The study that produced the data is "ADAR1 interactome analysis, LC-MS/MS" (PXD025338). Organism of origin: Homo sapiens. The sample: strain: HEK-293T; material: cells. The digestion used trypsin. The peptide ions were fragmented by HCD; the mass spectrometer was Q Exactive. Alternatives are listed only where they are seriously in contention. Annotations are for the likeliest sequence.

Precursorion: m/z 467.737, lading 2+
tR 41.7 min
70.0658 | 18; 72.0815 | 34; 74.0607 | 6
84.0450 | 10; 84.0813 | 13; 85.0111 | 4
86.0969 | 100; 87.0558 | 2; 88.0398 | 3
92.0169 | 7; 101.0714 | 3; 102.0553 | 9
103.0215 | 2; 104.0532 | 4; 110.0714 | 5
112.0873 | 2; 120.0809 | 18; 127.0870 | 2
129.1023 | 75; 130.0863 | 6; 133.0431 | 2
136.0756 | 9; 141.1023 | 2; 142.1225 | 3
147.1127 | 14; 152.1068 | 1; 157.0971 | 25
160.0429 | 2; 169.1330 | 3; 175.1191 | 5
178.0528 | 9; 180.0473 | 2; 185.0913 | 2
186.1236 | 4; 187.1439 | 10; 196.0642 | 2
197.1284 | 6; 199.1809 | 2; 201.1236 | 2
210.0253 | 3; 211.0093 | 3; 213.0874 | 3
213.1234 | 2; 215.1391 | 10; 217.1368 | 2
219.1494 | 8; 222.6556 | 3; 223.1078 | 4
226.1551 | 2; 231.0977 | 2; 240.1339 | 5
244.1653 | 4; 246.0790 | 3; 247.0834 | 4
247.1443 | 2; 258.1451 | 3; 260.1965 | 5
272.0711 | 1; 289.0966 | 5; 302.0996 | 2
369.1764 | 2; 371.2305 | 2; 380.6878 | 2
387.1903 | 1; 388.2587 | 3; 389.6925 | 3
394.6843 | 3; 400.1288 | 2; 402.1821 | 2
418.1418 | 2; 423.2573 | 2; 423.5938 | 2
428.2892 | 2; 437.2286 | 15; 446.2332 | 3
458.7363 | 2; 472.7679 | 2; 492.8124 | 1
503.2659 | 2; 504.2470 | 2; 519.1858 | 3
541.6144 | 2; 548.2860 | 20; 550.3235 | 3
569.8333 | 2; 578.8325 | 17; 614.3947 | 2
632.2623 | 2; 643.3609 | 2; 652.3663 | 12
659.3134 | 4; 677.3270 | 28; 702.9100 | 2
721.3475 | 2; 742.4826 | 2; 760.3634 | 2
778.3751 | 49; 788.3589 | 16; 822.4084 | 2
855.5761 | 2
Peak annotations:
* 147.11 = y1 +K
* 260.20 = y2 +L
* 388.26 = y3 +Q
* 548.29 = y4 +C[Carbamidomethyl]
* 677.33 = y5 +E
* 778.38 = y6 +T
* 389.69 = y6^2
* 157.10 = b1 +[Carbamyl]-L
* 258.15 = b2 +T
* 387.19 = b3 +E
* 788.36 = b6 +C[Carbamidomethyl]QL
* 130.09 = y1-17
* 371.23 = y3-17
* 659.31 = y5-18
* 760.36 = y6-18
* 380.69 = y6-18^2
* 240.13 = b2-18
* 369.18 = b3-18
* 129.10 = a1
* 458.74 = prec-18^2
* 213.09 = int(TE-18)
* 231.10 = int(TE)
* 289.10 = int(C[Carbamidomethyl]Q)
* 400.13 = int(EC[Carbamidomethyl]Q-18)
* 402.18 = int(C[Carbamidomethyl]QL)
* 418.14 = int(EC[Carbamidomethyl]Q)
* 519.19 = int(TEC[Carbamidomethyl]Q)
* 74.06 = immonium T
* 84.05 = immonium E-18
* 84.08 = immonium K-17
* 86.10 = immonium L/I
* 101.07 = immonium Q
* 102.06 = immonium E
* 133.04 = immonium C(cam)
Matches:
1) [Carbamyl]-LTEC[Carbamidomethyl]QLK: 85%
Modifications: carbamylation on the N-terminus and carbamidomethylation on C4; Calculated mass: 933.4590 Da; Cleavages seen: 6 of 6; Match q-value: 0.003; Precursor neutral mass: 933.459 Da